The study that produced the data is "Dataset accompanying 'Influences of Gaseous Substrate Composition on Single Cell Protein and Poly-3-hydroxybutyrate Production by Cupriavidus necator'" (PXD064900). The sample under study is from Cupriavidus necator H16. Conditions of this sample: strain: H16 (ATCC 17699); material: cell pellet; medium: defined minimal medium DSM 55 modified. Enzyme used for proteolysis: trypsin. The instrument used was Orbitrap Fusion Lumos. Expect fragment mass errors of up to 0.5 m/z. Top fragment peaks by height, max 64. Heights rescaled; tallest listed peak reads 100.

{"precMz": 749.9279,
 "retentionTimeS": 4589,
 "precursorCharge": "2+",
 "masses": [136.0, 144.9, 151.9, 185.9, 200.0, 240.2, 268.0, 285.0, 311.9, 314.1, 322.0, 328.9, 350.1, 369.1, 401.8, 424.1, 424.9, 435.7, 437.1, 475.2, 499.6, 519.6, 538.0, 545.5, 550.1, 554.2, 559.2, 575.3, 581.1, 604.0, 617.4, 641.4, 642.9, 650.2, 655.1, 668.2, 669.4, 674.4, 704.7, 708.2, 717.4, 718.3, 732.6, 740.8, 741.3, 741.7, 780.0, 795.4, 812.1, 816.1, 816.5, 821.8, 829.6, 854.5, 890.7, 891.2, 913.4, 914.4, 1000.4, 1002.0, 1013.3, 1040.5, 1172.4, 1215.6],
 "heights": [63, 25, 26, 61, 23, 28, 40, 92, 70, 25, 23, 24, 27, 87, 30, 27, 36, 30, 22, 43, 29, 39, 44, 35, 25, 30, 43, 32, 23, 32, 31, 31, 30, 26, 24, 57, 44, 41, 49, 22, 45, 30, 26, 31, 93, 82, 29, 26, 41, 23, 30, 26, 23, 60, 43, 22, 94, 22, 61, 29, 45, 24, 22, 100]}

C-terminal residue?
K (lysine).

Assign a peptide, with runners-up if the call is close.
QGVTLSPELVKEAK
Reliability: near certain
Other possibilities: -

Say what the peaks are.
185.9 (b2), 200.0 (y2-H2O), 268.0 (b3-NH3), 285.0 (b3), 475.2 (y4), 641.4 (b12++), 740.8 (precursor-H2O++), 812.1 (b8), 913.4 (y8), 914.4 (y8 M+1), 1000.4 (y9)